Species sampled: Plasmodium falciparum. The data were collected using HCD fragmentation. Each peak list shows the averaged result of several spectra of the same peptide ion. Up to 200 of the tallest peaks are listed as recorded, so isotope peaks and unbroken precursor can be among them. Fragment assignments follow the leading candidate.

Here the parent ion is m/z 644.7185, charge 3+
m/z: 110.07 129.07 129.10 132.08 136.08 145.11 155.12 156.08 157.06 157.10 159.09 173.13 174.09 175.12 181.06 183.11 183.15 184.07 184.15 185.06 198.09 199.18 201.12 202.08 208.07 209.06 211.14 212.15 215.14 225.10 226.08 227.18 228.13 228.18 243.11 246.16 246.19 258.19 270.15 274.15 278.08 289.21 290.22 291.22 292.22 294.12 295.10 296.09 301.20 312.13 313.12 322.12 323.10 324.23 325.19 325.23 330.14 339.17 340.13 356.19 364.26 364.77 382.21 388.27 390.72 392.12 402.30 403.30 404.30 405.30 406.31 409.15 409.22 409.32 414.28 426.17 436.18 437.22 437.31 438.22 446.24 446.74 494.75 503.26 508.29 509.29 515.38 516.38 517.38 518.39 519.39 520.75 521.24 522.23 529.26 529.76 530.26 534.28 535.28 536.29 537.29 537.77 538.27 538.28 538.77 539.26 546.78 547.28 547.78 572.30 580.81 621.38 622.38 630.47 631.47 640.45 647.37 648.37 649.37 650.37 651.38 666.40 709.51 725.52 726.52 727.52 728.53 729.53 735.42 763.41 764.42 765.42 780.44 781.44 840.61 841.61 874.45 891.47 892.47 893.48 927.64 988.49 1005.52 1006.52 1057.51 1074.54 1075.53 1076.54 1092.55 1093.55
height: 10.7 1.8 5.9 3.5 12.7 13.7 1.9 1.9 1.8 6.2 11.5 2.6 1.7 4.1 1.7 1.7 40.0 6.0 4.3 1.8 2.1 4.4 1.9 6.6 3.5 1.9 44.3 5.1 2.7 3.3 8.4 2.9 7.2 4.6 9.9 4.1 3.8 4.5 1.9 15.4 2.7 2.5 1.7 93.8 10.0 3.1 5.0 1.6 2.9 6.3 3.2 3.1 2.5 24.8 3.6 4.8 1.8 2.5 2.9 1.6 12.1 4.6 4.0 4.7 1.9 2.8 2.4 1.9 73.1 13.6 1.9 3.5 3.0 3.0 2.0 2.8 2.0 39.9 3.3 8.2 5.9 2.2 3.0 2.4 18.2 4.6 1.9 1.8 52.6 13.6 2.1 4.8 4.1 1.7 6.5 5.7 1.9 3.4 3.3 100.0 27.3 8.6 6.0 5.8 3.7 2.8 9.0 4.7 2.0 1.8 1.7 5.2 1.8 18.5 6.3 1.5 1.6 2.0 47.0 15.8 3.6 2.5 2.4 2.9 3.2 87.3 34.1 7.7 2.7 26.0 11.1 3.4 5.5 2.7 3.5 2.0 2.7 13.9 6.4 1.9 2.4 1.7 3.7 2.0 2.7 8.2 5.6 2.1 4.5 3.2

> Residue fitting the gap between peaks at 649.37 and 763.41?
The gap amounts to 114.04; the matching residue is asparagine (N) at residue mass 114.04.

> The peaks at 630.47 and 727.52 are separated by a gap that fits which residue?
A gap of 97.05 fits proline (P), residue mass 97.05.

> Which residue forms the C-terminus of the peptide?
Lysine, written K.

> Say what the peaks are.
291.22,y1 +K(itraq4)
404.30,y2 +L
517.38,y3 +L
630.47,y4 +L
727.52,y5 +P
364.26,y5^2
840.61,y6 +L
927.64,y7 +S
274.15,b1 +(itraq4)-E
437.22,b2 +Y
536.29,b3 +V
649.37,b4 +L
763.41,b5 +N
891.47,b6 +Q
1005.52,b7 +N
1092.55,b8 +S
874.45,b6-17
988.49,b7-17
1074.54,b8-18
246.16,a1
409.22,a2
508.29,a3
621.38,a4
735.42,a5
173.13,internal SL-28
174.09,internal NS-28
183.11,internal SL-18
183.15,internal LP-28
184.07,internal NS-18
199.18,internal LL-28
201.12,internal SL
202.08,internal NS
211.14,internal LP
227.18,internal LL
228.13,internal LN
243.11,internal NQ
312.13,internal QNS-18
324.23,internal LPL
330.14,internal QNS
356.19,internal LNQ
437.31,internal LPLL
136.08,immonium Y
145.11,intact tag
184.15,internal LP-28 isotope
212.15,internal LP isotope
292.22,y1 isotope
325.23,internal LPL isotope
364.77,y5^2 isotope
405.30,y2 isotope
406.31,y2 2nd isotope
438.22,b2 isotope
509.29,a3 isotope
518.39,y3 isotope
519.39,y3 2nd isotope
537.29,b3 isotope
538.28,b3 2nd isotope
622.38,a4 isotope
631.47,y4 isotope
650.37,b4 isotope
651.38,b4 2nd isotope
728.53,y5 isotope
729.53,y5 2nd isotope
764.42,b5 isotope
765.42,b5 2nd isotope
841.61,y6 isotope
892.47,b6 isotope
893.48,b6 2nd isotope
1006.52,b7 isotope
1075.53,b8-18 isotope
1076.54,b8-18 2nd isotope
1093.55,b8 isotope

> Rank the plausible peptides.
(itraq4)-EYVLNQNSLPLLLK(itraq4) (prob. 99%)

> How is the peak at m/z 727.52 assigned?
m/z 727.52 is y5: the last 5 residues (PLLLK), charge 1+.

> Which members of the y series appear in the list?
y1, y2, y3, y4, y5, y6 and y7.

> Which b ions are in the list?
b1, b2, b3, b4, b5, b6, b7 and b8.